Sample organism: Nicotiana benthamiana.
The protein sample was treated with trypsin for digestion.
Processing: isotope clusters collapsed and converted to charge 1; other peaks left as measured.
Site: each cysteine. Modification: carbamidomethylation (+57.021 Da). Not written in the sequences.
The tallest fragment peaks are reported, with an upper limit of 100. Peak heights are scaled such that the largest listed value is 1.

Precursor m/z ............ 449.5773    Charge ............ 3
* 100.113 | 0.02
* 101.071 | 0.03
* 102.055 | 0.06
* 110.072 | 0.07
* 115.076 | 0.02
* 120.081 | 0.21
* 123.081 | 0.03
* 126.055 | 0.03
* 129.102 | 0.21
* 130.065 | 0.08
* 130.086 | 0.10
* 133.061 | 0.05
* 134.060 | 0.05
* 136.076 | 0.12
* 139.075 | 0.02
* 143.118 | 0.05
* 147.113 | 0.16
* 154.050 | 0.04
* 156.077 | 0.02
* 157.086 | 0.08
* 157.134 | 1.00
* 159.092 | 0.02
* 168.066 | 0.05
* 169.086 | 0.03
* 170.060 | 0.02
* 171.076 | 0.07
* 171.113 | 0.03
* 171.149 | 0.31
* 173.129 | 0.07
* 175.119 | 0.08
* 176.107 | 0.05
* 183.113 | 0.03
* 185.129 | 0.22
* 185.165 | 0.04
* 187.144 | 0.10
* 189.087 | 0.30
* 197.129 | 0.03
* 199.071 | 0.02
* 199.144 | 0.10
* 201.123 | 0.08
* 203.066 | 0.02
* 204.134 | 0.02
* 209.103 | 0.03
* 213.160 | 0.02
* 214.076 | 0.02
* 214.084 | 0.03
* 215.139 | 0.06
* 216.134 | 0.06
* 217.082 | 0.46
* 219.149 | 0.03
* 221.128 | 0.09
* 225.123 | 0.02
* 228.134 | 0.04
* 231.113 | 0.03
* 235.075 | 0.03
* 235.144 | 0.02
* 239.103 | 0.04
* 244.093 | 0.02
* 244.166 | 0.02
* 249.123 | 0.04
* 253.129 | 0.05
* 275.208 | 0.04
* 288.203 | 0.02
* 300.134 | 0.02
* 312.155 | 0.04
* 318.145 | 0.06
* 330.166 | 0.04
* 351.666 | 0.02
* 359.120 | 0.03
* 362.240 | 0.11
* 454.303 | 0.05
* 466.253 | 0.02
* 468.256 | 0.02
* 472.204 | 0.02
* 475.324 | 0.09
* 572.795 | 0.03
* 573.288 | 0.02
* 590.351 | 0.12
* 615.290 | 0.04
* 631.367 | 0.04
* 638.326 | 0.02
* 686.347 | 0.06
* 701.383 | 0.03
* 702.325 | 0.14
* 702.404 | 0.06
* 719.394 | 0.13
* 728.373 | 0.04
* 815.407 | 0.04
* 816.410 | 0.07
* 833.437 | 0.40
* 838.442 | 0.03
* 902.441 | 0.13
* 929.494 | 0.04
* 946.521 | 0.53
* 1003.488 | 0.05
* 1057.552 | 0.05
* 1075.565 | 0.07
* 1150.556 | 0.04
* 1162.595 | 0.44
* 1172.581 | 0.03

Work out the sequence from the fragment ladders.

The precursor ion at m/z 449.5773 carries charge 3+, so its neutral mass is 1345.710 Da.

With water plus a proton (19.018) as the starting point, the y ladder from the C-terminus reads:
y1 147.113: +128.095 = K
y2 275.208: +128.095 = K
y3 362.240: +87.032 = S
y4 475.324: +113.084 = L/I
y5 590.351: +115.027 = D
y6 719.394: +129.043 = E
y7 833.437: +114.043 = N
y8 946.521: +113.084 = L/I
y9 1075.565: +129.044 = E
y10 1162.595: +87.030 = S
How far from the last y ion to MH+? 184.12 = a gap consistent with A + L/I

Result: (184.12 Da)SELNEDLSKK, incomplete where a mass is shown. Each L may be isoleucine.

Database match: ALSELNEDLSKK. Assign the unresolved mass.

The gap of 184.12 is AL, calculated 184.121.
Calculated mass 1345.709 Da; observed 1345.710 Da.

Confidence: 0.99
Labelled peaks: y1 147.113; y2 275.208; y3 362.240; y4 475.324; y5 590.351; y6 719.394; y7 833.437; y8 946.521; y9 1075.565; y10 1162.595; b2 185.129; y1-H2O 129.102; y1-NH3 130.086; y6-H2O 701.383; y7-NH3 816.410; y8-NH3 929.494; y9-H2O 1057.552; y10-H2O++ 572.795; y10-NH3++ 573.288; a2 157.134; a3 244.166; int(LS-CO) 173.129; int(LS-H2O) 183.113; int(SE-CO) 189.087; int(SE-H2O) 199.071; int(LS) 201.123; int(SK) 216.134; int(SE) 217.082; int(LN) 228.134; int(NE) 244.093; int(LSE-H2O) 312.155; int(LSE) 330.166; int(NED) 359.120; int(LNED) 472.204; imm. E 102.055